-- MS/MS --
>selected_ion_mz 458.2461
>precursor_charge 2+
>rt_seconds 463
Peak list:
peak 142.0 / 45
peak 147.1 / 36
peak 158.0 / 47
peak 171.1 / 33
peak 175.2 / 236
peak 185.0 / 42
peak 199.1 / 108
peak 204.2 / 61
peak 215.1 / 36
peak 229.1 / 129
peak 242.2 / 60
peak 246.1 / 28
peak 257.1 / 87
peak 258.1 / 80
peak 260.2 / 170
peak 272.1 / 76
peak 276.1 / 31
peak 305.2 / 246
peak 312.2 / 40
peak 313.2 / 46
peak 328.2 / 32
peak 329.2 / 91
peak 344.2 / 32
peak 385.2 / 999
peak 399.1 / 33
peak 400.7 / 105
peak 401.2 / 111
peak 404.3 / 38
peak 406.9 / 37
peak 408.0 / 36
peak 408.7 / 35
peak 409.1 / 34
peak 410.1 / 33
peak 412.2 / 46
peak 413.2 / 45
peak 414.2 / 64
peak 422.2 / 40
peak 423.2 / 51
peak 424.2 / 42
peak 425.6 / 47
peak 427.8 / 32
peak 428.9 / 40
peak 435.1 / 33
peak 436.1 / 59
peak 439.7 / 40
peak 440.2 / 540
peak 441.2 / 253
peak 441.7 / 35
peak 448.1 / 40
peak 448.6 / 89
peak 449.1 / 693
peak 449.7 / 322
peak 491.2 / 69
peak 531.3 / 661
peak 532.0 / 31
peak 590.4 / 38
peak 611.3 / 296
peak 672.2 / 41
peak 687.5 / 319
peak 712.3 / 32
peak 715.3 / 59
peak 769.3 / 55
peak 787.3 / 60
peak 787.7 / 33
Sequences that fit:
1. RLDPETGK | 90%
Modifications: none
Molecular formula: C38H66N12O14
Intensity explained: 42%
Cleavages seen: 4 of 7
Protein: Adenylate kinase (AB1Y20_001251, A0AB34KAV7)
Precursor neutral mass: 914.478 Da
Stretches of unproven order: R1-D3, P4-E5
Fragment annotation: 147.1 (y1), 204.2 (y2), 305.2 (y3), 531.3 (y5), 385.2 (b3), 611.3 (b5), 712.3 (b6), 257.1 (y5-H2O 2+), 242.2 (a2), 449.1 (p-H2O 2+)

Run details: This sample is of Prymnesium parvum origin. Proteins were cut into peptides with trypsin. The spectra come from Orbitrap Fusion, and fragmentation was by CID. Fragments were measured at unit resolution, so match them within 0.5 m/z.